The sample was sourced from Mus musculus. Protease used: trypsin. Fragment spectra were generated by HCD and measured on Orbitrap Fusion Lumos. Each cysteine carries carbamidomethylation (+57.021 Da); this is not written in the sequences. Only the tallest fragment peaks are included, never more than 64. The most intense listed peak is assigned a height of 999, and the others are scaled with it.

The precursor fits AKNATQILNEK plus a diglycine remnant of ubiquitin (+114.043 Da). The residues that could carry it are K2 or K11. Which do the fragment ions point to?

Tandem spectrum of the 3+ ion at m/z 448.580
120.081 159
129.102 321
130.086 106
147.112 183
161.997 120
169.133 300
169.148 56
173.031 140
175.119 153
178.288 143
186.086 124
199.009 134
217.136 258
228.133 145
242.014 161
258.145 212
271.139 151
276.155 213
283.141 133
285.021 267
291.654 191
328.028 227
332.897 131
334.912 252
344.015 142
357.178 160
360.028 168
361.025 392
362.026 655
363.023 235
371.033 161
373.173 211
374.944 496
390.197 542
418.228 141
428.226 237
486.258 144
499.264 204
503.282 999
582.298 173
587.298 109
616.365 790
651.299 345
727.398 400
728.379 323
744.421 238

The modification is located at K2, i.e. AK[GG]NATQILNEK. The evidence from y4 at 503.282, y5 at 616.365 and y6 at 744.421 fits K2 and not K11.

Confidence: firm, 99%
Assigned peaks: y4 503.28 | y5 616.37 | y3 390.20 | y6-NH3 727.40 | y1-H2O 129.10 | y6 744.42 | b3 428.23 | y2 276.16 | y2-H2O 258.15 | y3-NH3 373.17 | b4 499.26 | b5-H2O 2+ 291.65 | y1 147.11 | b5-H2O 582.30 | int(LNE) 357.18 | int(LN) 228.13 | y4-NH3 486.26 | int(NA) 186.09 | y1-NH3 130.09